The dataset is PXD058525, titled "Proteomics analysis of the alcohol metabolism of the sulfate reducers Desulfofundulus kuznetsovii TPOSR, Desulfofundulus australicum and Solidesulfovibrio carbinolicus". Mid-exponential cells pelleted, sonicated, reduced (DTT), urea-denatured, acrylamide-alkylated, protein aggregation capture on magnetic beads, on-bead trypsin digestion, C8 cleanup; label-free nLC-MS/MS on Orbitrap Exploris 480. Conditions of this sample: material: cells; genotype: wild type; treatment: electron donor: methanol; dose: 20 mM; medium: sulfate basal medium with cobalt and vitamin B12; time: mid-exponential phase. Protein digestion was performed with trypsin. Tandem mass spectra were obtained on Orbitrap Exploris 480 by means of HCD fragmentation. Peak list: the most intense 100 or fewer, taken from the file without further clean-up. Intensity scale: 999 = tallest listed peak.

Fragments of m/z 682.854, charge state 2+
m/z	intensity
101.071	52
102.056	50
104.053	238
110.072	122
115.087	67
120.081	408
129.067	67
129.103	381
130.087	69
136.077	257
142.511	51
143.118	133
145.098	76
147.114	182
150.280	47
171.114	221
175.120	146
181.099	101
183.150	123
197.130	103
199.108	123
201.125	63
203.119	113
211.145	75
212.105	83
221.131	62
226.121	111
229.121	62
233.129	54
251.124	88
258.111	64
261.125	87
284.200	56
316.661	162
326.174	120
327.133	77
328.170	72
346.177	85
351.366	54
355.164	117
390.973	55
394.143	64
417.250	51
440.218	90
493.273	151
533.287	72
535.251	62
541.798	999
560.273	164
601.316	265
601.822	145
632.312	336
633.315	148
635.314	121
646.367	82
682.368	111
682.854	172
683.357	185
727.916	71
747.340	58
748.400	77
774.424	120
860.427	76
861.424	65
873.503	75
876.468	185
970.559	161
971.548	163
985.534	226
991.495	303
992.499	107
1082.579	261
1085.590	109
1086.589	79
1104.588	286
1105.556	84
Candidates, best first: {"YPLDQITEMVR": 0.99}
Chemical formula: C60H97N15O19S | Monoisotopic mass: 1363.6806 Da | Backbone bonds with an ion: 7 of 10 | Source protein: Ribonucleoside-diphosphate reductase (C3Y92_19175, A0A4P6HQG1) | Measured neutral mass: 1363.693 Da | Stretches of unproven order: T7-V10
Peak identities: [(101.071, "immonium Q"), (102.056, "immonium E"), (104.053, "immonium M"), (136.077, "immonium Y"), (175.120, "y1"), (233.129, "a2"), (261.125, "b2"), (326.174, "internal PLD"), (601.316, "y10^2"), (601.822, "y10^2 M+1"), (635.314, "y5"), (682.854, "p^2"), (683.357, "p^2 M+1"), (748.400, "y6"), (876.468, "y7"), (991.495, "y8"), (992.499, "y8 M+1"), (1104.588, "y9")]
Another precursor seems to contribute: FMDPVQLNMIR, charge 2, m/z 682.35; its peaks: b3 394.143, y4 533.287, y7 873.503, y8 970.559, y9 1085.590